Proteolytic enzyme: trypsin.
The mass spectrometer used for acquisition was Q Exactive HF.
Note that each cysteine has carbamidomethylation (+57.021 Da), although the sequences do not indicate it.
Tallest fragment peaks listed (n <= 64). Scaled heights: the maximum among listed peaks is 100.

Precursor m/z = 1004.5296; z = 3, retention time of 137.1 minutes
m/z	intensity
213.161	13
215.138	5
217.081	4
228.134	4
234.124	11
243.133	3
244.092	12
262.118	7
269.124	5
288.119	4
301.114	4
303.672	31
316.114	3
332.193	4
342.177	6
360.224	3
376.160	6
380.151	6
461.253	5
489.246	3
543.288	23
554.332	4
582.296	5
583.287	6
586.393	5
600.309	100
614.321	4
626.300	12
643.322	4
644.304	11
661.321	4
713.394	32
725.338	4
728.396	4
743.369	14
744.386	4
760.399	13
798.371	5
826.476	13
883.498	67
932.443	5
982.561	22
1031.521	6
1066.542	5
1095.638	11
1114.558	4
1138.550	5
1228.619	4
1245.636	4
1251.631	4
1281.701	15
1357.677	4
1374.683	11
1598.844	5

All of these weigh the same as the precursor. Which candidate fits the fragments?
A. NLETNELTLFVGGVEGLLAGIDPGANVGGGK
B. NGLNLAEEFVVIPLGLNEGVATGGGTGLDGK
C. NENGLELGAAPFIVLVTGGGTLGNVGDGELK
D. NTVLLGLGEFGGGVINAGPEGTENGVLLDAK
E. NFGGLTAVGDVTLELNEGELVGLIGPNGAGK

Option E.

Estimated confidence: near certain
Peak identities:
600.309	y7
883.498	y10
713.394	y8
543.288	y6
982.561	y11
1281.701	y14
743.369	b8-NH3
760.399	b8
826.476	y9
213.161	int(LV)
244.092	int(NE)
1095.638	y12
1374.683	b14
644.304	b7-NH3
234.124	a2
262.118	b2
583.287	y7-NH3
1031.521	b11
376.160	b4
461.253	a5
269.124	int(GPN)
215.138	int(LT)
932.443	b10
1228.619	b13-NH3
661.321	b7
332.193	y4
643.322	b7-H2O
1357.677	b14-NH3
1114.558	b12-H2O
1245.636	b13
228.134	int(LN)
301.114	int(NEG)
243.133	int(LE)
316.114	int(EGE)
489.246	b5